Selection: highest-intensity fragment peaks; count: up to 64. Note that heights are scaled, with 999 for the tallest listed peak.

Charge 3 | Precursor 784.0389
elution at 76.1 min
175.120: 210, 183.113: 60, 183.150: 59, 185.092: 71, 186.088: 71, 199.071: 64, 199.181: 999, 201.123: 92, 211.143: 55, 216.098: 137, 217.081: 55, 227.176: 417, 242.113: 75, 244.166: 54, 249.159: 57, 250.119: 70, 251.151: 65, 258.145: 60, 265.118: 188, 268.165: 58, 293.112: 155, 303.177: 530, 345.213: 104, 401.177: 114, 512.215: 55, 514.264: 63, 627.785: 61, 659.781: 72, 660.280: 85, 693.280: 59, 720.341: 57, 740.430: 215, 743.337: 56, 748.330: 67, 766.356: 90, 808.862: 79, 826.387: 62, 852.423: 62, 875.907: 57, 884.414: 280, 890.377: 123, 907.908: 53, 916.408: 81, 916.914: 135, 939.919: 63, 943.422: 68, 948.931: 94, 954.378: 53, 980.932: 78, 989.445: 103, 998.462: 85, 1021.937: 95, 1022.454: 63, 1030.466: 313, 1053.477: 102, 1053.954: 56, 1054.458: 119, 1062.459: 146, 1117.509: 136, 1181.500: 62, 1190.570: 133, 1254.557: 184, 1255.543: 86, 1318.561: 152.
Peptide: LIYESQNAIHQVM[+15.9949]QNM[+15.9949]DQR [99%]
Modifications: oxidation on M13 and oxidation on M16 | Mass error: +4.6 ppm | Share of listed intensity explained: 72% | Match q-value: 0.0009 | From protein: ERGIC-53-like protein (ile-1, G5EDE8) | Residues: 319-337 | Taxon: Caenorhabditis elegans
Annotated peaks: y1 (175.120) | y2 (303.177) | y7 (954.378) | y9 (1181.500) | y10 (1318.561) | y10++ (659.781) | y13++ (808.862) | y15++ (916.408) | y16++ (980.932) | y17++ (1062.459) | b2 (227.176) | y3-NH3 (401.177) | y7-CH4SO (890.377) | y8-CH4SO (989.445) | y9-CH4SO (1117.509) | y10-CH4SO (1254.557) | y10-CH4SO++ (627.785) | y12-NH3++ (743.337) | y15-NH3++ (907.908) | y16-CH4SO++ (948.931) | y17-CH4SO++ (1030.466) | y17-H2O++ (1053.477) | y17-NH3++ (1053.954) | b15-H2O++ (884.414) | a2 (199.181) | NA internal (186.088) | ES-H2O internal (199.071) | SQ internal (216.098) | ES internal (217.081) | IH internal (251.151) | YE-CO internal (265.118) | YE internal (293.112) | y10++ M+1 (660.280) | y15++ M+1 (916.914) | y17-NH3++ M+1 (1054.458)

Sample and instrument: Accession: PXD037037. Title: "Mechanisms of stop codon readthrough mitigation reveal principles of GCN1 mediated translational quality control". The study covers Caenorhabditis elegans and Homo sapiens. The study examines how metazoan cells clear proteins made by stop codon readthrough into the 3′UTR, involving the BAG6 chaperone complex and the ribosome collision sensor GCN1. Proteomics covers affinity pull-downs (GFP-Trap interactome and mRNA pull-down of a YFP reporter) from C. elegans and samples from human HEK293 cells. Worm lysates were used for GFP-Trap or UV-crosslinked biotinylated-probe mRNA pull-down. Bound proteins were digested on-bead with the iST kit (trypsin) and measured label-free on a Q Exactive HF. Cleavage enzyme: trypsin. Instrument: Q Exactive HF, HCD.